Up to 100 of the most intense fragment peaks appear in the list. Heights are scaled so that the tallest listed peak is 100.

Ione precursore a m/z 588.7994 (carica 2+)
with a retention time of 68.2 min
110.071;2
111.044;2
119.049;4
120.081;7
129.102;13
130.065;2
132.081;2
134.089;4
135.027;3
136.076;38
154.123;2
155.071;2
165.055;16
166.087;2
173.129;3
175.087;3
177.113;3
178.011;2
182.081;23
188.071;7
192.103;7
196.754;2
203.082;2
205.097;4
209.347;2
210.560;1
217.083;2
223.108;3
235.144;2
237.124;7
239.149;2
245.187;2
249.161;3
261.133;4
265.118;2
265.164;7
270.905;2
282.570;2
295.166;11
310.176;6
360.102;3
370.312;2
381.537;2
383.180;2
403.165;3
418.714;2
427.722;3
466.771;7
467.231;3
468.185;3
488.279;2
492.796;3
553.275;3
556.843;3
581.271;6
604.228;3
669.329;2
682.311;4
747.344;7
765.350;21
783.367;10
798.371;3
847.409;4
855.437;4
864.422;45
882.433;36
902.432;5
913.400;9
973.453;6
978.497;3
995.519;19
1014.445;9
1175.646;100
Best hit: NTDHLTTVLY (0.99)
Modified residues: none | Chemical formula: C52H81N13O18 | Calculated monoisotopic mass: 1175.5823 Da | Precursor error: +1.7 ppm | Bond coverage: 6 of 9 | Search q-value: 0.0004 | Precursor neutral mass: 1175.584 Da | Order not fixed by the main ion series: N1-H4
Annotated peaks:
110.071,immonium H
136.076,immonium Y
182.081,y1
217.083,int. TD
295.166,y2
383.180,b7-H2O(2+)
468.185,b4
553.275,a5
581.271,b5
682.311,b6
765.350,b7-H2O
783.367,b7
864.422,b8-H2O
882.433,b8
978.497,b9-NH3
995.519,b9

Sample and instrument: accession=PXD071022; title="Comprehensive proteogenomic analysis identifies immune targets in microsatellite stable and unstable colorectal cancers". Species: Homo sapiens. Recorded for this sample: material: primary tumor tissue (colon); clinical group: colorectal adenocarcinoma; extract: HLA class I peptides (W6/32 immunoprecipitation). The peptides were measured without protease digestion. What were the spectra measured on? Orbitrap Ascend.